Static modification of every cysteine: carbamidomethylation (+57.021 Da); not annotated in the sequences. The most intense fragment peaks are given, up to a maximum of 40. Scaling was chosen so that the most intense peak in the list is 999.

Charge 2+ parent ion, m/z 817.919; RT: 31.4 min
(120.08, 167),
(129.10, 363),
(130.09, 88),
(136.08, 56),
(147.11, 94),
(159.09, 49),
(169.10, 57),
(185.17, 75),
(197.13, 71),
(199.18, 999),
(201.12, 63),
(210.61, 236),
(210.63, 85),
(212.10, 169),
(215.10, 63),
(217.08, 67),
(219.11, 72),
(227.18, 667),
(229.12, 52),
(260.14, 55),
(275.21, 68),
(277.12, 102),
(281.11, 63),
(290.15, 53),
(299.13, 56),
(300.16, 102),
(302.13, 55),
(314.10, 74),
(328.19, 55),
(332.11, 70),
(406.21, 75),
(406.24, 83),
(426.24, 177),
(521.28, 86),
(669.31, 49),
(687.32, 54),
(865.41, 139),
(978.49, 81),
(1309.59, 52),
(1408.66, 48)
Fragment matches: {"147.11": "y1+", "275.21": "y2+", "406.24": "y3+", "521.28": "y4+", "865.41": "y7+", "978.49": "y8+", "1309.59": "y11+", "1408.66": "y12+", "227.18": "b2+", "129.10": "y1-H2O+", "130.09": "y1-NH3+", "199.18": "a2+", "201.12": "int LS", "215.10": "int VD", "217.08": "int SE", "260.14": "int MK", "302.13": "int VDS", "314.10": "int DSE-H2O", "328.19": "int LVD", "332.11": "int DSE"}
Assignment: LLVDSELSEQDMKK
Confidence in the match: 99%
Elemental formula: C69H119N17O26S | Calculated mass: 1633.8233 Da | Share of listed intensity explained: 64% | Bond coverage: 8 of 13 | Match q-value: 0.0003 | Measured neutral mass: 1633.823 Da

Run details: Sampled organism(s): Macrostomum lignano. Sample conditions: strain: DV1. The digestion used trypsin. Precursors were fragmented using HCD; instrument: Q Exactive.